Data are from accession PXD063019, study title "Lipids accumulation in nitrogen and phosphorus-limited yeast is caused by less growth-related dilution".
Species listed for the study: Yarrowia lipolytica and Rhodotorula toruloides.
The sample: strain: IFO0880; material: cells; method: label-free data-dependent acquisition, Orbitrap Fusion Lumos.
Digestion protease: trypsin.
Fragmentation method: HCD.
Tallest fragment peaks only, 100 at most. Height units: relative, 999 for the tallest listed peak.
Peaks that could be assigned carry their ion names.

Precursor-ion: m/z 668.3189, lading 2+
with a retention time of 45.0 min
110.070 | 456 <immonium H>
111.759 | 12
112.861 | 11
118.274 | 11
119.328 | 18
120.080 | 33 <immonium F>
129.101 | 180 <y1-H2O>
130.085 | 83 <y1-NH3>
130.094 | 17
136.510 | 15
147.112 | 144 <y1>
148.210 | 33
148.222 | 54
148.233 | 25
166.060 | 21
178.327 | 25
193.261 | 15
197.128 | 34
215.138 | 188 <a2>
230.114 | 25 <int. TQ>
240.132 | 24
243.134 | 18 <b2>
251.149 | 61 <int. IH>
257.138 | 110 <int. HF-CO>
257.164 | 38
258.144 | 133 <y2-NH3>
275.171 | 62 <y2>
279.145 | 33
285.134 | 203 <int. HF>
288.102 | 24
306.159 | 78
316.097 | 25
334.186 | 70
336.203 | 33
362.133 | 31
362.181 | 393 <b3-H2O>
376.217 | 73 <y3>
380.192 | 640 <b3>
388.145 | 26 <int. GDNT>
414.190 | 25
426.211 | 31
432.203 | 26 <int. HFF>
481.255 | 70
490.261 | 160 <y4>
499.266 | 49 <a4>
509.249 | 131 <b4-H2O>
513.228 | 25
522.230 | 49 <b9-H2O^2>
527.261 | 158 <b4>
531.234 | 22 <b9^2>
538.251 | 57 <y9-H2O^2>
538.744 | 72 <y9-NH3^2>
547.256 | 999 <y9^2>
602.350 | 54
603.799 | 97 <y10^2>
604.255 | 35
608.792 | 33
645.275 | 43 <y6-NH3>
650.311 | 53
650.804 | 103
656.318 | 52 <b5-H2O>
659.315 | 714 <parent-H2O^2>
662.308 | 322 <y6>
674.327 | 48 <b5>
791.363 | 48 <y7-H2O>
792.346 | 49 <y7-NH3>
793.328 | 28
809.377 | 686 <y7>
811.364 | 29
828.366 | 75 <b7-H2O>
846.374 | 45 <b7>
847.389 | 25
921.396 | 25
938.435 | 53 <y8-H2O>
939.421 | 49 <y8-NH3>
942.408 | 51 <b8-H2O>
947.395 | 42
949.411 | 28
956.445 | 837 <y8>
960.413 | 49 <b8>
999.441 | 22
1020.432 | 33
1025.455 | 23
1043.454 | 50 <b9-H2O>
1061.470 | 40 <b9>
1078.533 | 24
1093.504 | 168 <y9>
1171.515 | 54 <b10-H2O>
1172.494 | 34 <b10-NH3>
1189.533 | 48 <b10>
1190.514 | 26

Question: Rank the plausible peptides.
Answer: EIHFFGDNTQK (secure, 99%)

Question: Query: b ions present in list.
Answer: b2, b3, b4, b5, b7, b8, b9 and b10.

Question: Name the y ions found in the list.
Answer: y1, y2, y3, y4, y6, y7, y8, y9 and y10.